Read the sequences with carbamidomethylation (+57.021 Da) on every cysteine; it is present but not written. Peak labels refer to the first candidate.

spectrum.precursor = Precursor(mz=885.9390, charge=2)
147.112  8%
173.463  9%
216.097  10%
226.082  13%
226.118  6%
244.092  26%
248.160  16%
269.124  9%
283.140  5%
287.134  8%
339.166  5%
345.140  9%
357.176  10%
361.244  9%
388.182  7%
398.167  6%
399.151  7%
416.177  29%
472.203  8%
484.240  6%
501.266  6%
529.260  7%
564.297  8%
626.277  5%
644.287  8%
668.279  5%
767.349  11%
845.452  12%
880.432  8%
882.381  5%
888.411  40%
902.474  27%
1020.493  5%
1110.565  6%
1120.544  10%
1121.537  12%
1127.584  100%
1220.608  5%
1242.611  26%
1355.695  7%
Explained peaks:
ion	m/z
y1	147.112
y2	248.160
y3	361.244
y7	845.452
y8	902.474
y10	1127.584
y10 2+	564.297
y11	1242.611
y12	1355.695
b3	287.134
b4	416.177
b5	529.260
b6	644.287
y10-NH3	1110.565
b3-H2O	269.124
b4-H2O	398.167
b4-NH3	399.151
b6-H2O	626.277
a4	388.182
a5	501.266
internal TN	216.097
internal NE-H2O	226.082
internal PQ	226.118
internal NE	244.092
internal PQG	283.140
internal NEL-H2O	339.166
internal TNE	345.140
internal NEL	357.176
internal NELD	472.203
internal PQGPCQ	668.279
Assignment: ATNELDPQGPCQVITK (confidence 0.99)
Elemental formula: C74H123N21O27S
Precursor mass error: +0.9 ppm
Explained intensity: 78%
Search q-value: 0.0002
Neutral mass: 1769.863 Da
Stretches of unproven order: A1-N3, P7-Q8, P10-V13

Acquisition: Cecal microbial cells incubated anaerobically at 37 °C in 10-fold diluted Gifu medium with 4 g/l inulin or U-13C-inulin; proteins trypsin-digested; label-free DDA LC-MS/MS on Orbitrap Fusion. Proteolytic enzyme: trypsin. The measurements used Orbitrap Fusion as the mass spectrometer and HCD for fragmentation.